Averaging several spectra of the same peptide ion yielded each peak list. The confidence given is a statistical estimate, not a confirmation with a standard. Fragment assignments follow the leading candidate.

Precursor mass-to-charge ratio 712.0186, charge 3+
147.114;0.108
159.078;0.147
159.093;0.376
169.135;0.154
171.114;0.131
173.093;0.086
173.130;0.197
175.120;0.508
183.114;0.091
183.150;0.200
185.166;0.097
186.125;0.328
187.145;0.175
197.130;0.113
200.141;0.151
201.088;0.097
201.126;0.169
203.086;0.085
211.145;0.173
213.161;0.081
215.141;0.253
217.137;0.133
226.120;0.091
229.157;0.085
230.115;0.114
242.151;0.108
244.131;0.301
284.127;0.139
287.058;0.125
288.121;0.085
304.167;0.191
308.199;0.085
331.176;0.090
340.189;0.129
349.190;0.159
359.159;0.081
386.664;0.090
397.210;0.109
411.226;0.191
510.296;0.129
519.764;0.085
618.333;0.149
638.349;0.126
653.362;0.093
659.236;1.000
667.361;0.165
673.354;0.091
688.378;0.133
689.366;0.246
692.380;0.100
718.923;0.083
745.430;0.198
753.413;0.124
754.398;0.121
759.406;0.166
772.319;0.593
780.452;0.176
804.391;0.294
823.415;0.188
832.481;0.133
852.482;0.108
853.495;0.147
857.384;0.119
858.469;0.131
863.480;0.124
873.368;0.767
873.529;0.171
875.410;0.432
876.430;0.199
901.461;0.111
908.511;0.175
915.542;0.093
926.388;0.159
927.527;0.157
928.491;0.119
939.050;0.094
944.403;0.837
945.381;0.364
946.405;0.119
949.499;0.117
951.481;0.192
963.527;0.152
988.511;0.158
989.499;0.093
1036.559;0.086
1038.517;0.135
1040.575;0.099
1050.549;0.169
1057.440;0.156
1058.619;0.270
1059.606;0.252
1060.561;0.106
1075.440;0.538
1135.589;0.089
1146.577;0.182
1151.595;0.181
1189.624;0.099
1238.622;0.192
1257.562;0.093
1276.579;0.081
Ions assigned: 175.120 [y1]; 618.333 [y5]; 689.366 [y6]; 804.391 [y7]; 242.151 [b2]; 875.410 [b8]; 988.511 [b9]; 1146.577 [b11]; 857.384 [b8-18]; 989.499 [b9 M+1]
Interpretation: LQN(deam)EFAGNISALADAENISR [possible] / LQNEFAGN(deam)ISALADAENISR [possible]
The site of the modification is ambiguous.
Taxon: Escherichia coli

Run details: The biological material was derived from Escherichia coli. Peptide fragmentation: HCD.